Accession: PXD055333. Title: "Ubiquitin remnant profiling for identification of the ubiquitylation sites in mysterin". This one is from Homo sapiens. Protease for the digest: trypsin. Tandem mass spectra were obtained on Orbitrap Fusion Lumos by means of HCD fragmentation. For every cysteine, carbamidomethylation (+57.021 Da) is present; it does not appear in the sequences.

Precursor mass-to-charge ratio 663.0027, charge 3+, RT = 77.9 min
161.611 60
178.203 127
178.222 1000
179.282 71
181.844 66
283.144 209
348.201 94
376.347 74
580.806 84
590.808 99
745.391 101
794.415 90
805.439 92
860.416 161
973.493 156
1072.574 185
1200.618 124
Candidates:
- YFTFEVQVLDDK(gg)NVR [90%]
Modified residues: a diglycine remnant of ubiquitin on K12
Mass error: +0.8 ppm
Matched intensity: 34%
Backbone bonds with an ion: 5 of 14
Source protein: Cilia- and flagella-associated protein 20 (CFAP20, Q9Y6A4)
Location: 86-100
Species: Homo sapiens
Stretches of unproven order: Y1-V6, D11-R15
Peaks accounted for: 745.39 y5, 860.42 y6, 973.49 y7, 1072.57 y8, 1200.62 y9, 283.14 a2